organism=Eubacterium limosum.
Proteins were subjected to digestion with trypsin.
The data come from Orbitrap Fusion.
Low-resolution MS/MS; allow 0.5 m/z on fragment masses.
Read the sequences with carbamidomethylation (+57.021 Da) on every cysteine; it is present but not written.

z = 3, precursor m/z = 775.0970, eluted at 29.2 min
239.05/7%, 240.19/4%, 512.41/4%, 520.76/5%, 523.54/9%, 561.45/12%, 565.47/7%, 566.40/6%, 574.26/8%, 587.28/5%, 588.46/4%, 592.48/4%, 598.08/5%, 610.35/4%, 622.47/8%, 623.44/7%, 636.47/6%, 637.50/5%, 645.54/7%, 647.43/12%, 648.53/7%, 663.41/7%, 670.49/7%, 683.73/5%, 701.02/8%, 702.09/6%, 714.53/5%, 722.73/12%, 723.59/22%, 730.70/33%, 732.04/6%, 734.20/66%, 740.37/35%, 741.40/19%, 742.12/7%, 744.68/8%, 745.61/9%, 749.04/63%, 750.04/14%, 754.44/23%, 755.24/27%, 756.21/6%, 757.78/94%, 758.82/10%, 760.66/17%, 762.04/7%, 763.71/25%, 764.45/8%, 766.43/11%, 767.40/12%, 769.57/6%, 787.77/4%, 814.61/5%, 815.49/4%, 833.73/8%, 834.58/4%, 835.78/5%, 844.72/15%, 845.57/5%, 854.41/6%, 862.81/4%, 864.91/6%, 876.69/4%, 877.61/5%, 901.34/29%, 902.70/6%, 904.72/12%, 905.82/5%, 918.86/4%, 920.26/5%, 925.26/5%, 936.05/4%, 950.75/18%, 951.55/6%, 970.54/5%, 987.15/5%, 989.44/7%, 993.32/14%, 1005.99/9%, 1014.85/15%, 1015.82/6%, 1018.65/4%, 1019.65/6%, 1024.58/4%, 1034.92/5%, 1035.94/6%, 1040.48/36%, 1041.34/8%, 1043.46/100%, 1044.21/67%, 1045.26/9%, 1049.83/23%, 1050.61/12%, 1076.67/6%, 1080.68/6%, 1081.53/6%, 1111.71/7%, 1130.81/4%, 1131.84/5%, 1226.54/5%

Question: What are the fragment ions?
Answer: y5 (647.43), y7 +EK (904.72), y9 +LL (1130.81), y10(2+) +I (622.47), y12(2+) +TD (730.70), y14(2+) +NN (844.72), y15(2+) +L (901.34), y16(2+) +V (950.75), y18(2+) +GA (1014.85), y19(2+) +G (1043.46), y20(2+) +H (1111.71), b2 +TH (239.05), b7 (636.47), y7 iso1 (905.82)

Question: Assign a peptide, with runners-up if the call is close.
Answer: THGGAVLNNTDILLEKPLYVR
Confidence: 99%
Competing matches: none in contention

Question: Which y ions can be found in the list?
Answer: y5, y7, y9, y10, y12, y14, y15, y16, y18, y19 and y20.